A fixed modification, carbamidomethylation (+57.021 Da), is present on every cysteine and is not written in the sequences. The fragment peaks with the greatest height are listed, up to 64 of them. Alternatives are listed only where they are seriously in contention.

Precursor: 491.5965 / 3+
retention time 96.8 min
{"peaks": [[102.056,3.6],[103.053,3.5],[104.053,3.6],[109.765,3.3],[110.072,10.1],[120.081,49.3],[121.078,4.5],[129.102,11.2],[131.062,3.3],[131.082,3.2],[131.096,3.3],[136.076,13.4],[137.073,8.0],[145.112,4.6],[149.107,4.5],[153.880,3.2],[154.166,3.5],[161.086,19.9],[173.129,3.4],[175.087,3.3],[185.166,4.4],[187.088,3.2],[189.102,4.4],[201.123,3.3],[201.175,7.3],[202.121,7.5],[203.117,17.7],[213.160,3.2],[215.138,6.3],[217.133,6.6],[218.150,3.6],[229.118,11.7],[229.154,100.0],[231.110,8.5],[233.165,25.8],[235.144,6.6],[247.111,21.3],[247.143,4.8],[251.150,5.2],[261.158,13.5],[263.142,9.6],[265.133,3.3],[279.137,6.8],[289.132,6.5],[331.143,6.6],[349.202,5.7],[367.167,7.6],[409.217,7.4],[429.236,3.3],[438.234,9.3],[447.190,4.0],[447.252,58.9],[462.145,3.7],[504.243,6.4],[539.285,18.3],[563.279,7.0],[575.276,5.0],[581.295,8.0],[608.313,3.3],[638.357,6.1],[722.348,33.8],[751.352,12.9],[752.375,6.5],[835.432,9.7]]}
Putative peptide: TGLHPSEIVTGYAK (confidence 90%)
Chemical formula: C66H105N17O21
Precursor mass error: +0.4 ppm
Intensity explained: 20%
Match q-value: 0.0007
Protein: CCT-theta (LOC112292691, A9U1I5)
Location: 122-135
Measured neutral mass: 1471.768 Da
Order not shown by the fragments: T1-H4, P5-E7, G11-Y12, A13-K14
Identified fragments: b7 at 722.35, y5 at 539.29, imm(Y) at 136.08, y1-H2O at 129.10, imm(H) at 110.07, b8 at 835.43, y4 at 438.23, b4 at 409.22, y6 at 638.36, y2 at 218.15, imm(E) at 102.06, y2-NH3 at 201.12, a2 at 131.08

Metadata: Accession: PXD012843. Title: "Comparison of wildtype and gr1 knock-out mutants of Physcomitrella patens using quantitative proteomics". The analysed material came from Physcomitrium patens. Sample conditions: material: protonema; treatment: low light; mixed genotypes: wild type background (plastid roGFP2 sensor line) and gr1 knockout. Digestion enzyme: trypsin. For these measurements the instrument was Q Exactive and fragmentation was done by HCD.